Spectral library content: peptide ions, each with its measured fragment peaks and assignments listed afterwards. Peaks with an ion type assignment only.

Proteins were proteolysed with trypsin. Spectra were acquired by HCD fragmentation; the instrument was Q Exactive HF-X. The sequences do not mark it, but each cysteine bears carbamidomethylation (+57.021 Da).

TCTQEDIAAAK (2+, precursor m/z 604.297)
101.073	66	Q immonium
129.104	47	y1-18
147.115	25	y1
218.153	18	y2
234.094	29	a2
262.089	80	b2
289.191	20	y3
360.229	30	y4
473.315	18	y5
588.340	26	y6
717.388	40	y7
828.427	15	y8-17
946.497	100	y9
972.429	21	b9-18
P(correct): 99%

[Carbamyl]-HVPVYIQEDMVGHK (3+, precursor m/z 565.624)
101.073	21	Q immonium
110.073	34	H immonium
129.104	21	y1-18
130.087	10	y1-17
136.077	79	Y immonium
147.114	14	y1
153.079	28	a1
169.135	28	int VP-28
181.075	78	b1
195.090	14	int GH
197.130	13	int VP
280.144	100	b2
284.174	14	y2
341.198	39	y3
360.196	15	int PVY
463.224	8	y8-18(2+)
463.715	15	y8-17(2+)
476.269	39	b4
571.309	16	y5
639.330	42	b5
686.335	32	y6
708.359	15	y12(2+)
815.382	53	y7
926.415	31	y8-17
943.443	31	y8
1056.529	14	y9
1219.579	17	y10
P(correct): 90%

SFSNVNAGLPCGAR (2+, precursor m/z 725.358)
120.083	20	F immonium
175.122	11	y1
202.085	15	int SN
207.116	37	a2
235.111	27	b2
268.169	8	int GLP
301.155	7	int SNV
418.175	12	b4-18
436.187	11	b4
507.260	13	a5
518.232	8	b5-17
535.259	19	b5
543.244	9	y5-17
560.269	100	y5
673.355	8	y6
730.376	58	y7
801.406	30	y8
915.459	88	y9
1014.527	17	y10
1128.572	7	y11
1215.598	11	y12
P(correct): 99%

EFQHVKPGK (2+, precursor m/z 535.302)
101.073	21	Q immonium
110.073	23	H immonium
120.083	7	F immonium
129.104	41	y1-18
130.088	10	y1-17
147.115	23	y1
204.137	16	y2
237.138	17	int HV
249.127	31	a2
259.112	13	b2-18
276.138	8	int FQ
277.121	7	b2
283.180	12	y3-18
301.191	90	y3
333.214	20	y6(2+)
387.173	7	b3-18
388.731	20	y7-17(2+)
397.244	6	y7(2+)
411.277	9	y4-18
429.288	34	y4
462.250	11	b8(2+)
470.779	12	y8(2+)
514.248	8	a4
524.232	23	b4-18
526.296	100	precursor-18(2+)
528.358	20	y5
542.243	17	b4
613.316	7	a5
623.302	15	b5-18
641.311	19	b5
665.419	35	y6
751.401	6	b6-18
769.405	8	b6
776.453	8	y7-17
793.479	7	y7
923.489	6	b8
P(correct): 99%

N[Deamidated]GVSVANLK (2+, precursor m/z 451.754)
129.104	86	y1-18
130.088	25	y1-17
147.115	41	y1
173.058	22	b2
244.133	14	a3
260.201	11	y2
272.127	11	b3
341.150	9	b4-18
372.193	12	int SVAN
374.245	12	y3
445.283	31	y4
544.352	19	y5
614.354	8	y6-17
631.387	100	y6
P(correct): 98%